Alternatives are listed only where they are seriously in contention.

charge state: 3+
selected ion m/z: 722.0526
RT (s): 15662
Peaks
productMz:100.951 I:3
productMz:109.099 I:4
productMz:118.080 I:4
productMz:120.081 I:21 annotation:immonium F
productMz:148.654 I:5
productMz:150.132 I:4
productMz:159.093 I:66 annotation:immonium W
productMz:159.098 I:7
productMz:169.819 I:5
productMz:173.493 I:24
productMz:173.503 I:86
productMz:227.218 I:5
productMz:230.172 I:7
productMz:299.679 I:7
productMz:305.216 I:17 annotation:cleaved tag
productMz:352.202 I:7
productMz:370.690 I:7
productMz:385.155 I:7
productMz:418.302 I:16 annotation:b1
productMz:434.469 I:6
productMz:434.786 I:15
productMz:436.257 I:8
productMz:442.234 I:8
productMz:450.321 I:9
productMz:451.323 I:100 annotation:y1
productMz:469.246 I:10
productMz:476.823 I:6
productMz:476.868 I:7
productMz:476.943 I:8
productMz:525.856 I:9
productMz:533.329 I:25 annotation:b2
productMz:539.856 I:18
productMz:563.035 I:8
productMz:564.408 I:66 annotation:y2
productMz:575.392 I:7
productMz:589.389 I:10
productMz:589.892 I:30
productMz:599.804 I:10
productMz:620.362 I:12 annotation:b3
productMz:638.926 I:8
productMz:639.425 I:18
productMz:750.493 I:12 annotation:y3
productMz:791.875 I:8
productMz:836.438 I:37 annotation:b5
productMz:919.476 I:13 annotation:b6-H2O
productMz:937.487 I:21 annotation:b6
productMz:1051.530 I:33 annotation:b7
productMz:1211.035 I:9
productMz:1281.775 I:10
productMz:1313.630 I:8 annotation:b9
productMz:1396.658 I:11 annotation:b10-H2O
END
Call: [+304.2071]-LDSTDTNFDTWIK[+304.2071] (confidence 0.99)
Molecular formula: C85[13C]14H152N18[15N]4O31 | Explained intensity: 53% | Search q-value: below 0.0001 | Protein match: Protein SGT1 homolog (Sugt1, Q9CX34) | Protein's organism: Mus musculus | Residues whose order the peaks leave open: T4-D5, F8-D9

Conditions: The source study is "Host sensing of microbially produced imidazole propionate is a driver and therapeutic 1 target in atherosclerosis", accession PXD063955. Organism of origin: Mus musculus. Proteins were proteolysed with trypsin. Fragmentation was carried out by HCD, with Orbitrap Fusion as the instrument.